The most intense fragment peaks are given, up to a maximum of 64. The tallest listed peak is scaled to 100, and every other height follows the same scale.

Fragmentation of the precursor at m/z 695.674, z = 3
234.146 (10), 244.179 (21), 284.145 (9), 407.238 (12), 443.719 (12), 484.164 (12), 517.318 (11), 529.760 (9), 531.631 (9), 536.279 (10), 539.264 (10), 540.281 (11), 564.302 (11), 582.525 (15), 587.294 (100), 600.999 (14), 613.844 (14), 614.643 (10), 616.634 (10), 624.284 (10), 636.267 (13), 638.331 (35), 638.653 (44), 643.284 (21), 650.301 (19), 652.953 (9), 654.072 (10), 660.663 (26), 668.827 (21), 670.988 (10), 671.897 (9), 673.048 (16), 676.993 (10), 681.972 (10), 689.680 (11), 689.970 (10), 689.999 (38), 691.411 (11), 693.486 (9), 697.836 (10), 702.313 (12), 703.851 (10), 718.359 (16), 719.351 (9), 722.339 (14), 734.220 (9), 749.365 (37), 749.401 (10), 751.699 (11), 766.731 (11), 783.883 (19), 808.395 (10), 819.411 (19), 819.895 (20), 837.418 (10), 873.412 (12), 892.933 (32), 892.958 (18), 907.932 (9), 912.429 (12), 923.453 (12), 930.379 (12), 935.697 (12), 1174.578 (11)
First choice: GDKFW(ox)VYPPEKGEEYPK (weak)
Ions assigned: y9-H2O++ 529.760, y4 536.279, y10++ 587.294, b5 650.301, y11++ 668.827, prec-H2O+++ 689.680, prec-NH3+++ 689.999, y12++ 718.359, y6 722.339, b6 749.365, y13++ 819.411, y14++ 892.933, b7 912.429

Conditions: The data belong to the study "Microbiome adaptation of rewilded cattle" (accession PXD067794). The sample originates from Bos taurus. Conditions of this sample: material: feces; setting: rewilded free-ranging herd, forest and coastal foraging; extract: microbial cell protein, in-gel tryptic digest. Peptides were produced with trypsin as the protease. Run on timsTOF Pro.